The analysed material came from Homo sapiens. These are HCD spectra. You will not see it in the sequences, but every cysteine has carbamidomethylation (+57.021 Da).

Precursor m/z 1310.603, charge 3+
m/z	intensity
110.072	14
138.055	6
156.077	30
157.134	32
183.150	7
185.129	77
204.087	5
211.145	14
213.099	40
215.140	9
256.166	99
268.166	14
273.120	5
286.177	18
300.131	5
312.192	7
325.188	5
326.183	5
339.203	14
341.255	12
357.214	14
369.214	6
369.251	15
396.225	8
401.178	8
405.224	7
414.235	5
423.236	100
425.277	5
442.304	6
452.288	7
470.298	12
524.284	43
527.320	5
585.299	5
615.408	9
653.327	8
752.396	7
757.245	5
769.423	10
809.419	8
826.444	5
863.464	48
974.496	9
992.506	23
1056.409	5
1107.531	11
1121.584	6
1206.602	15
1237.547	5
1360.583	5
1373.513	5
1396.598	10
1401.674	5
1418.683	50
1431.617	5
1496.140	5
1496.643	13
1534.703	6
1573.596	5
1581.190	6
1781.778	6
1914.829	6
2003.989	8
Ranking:
1. ALALTGNQGIEAAMDWLMEHEDDPDVDEPLETPLGH - 0.99
Modified residues: none; Calculated monoisotopic mass: 3928.7771 Da; Source protein: UBX domain-containing protein 1 (UBXN1, Q04323); Residues: 23-58; Protein's organism: Homo sapiens; Order not fixed by the main ion series: A1-L2, N7-Q8, M14-D15, W16-E19, H20-D23, P24-D25, P29-L30
Marked peaks: 110.07: imm H, 156.08: y1, 157.13: a2, 183.15: int(PL-CO), 185.13: b2, 211.15: int(PL), 213.10: y2, 215.14: int(LT), 256.17: b3, 268.17: int(PLG), 273.12: int(TGN), 286.18: int(ALT), 300.13: int(GNQ), 312.19: int(TPL), 326.18: y3, 341.26: a4, 369.21: int(TPLG), 369.25: b4, 401.18: int(TGNQ), 405.22: y4-H2O, 423.24: y4, 442.30: a5, 452.29: b5-H2O, 470.30: b5, 524.28: y5, 527.32: b6, 653.33: y6, 752.40: b8-NH3, 769.42: b8, 809.42: b9-NH3, 826.44: b9, 863.46: y8, 974.50: y9-H2O, 992.51: y9, 1107.53: y10, 1206.60: y11, 1237.55: y21^2+, 1360.58: y23^2+, 1418.68: y13, 1431.62: y25^2+, 1496.14: y26^2+, 1496.64: y26^2+ isotope, 1581.19: y28^2+, 1914.83: y17